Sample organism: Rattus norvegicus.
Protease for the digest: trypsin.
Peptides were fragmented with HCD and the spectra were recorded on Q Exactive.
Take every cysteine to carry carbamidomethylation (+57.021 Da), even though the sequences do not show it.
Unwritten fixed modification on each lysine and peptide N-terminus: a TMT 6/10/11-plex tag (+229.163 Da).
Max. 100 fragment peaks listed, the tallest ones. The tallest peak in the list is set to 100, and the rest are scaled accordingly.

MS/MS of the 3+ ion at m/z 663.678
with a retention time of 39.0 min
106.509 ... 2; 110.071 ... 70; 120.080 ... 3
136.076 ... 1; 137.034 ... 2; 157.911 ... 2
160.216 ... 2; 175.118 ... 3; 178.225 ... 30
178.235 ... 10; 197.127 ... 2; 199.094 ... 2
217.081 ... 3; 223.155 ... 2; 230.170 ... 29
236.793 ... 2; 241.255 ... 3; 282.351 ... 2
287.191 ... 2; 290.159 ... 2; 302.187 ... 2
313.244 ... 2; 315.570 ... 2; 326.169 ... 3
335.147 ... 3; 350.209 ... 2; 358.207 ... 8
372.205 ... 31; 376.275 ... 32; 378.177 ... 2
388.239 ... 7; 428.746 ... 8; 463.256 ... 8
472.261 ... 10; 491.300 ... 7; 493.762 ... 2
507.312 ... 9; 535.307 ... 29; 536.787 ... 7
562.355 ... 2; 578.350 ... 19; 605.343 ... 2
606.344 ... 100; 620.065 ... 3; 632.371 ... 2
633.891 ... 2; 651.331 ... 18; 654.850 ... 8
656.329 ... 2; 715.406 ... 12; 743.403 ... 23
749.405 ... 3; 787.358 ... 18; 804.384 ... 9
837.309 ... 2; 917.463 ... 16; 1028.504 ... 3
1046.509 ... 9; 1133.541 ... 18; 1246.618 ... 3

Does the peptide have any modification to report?
Yes, oxidation on H10.

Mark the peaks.
606.344 is b4; 110.071 is immonium H; 376.275 is y1; 372.205 is b5^2+; 535.307 is b3; 230.170 is cleaved tag; 743.403 is b5; 578.350 is a4; 1133.541 is y7; 651.331 is y3; 787.358 is y4-NH3; 917.463 is y5; 715.406 is a5; 472.261 is b7^2+; 804.384 is y4; 507.312 is a3; 1046.509 is y6; 463.256 is b7-H2O^2+; 428.746 is b6^2+; 491.300 is y2; 388.239 is b2; 536.787 is b8^2+; 1028.504 is y6-H2O; 1246.618 is y8; 217.081 is int(SE); 120.080 is immonium F; 326.169 is y3^2+; 287.191 is b1

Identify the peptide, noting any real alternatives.
GTFAHLSELH(+15.99)CDK
Estimated confidence: high, 90%
Could also be: none found

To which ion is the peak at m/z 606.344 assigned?
Identity of m/z 606.344: b4 - the first 4 residues (GTFA), charge 1+.

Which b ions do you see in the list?
b1, b2, b3, b4, b5, b6, b7 and b8.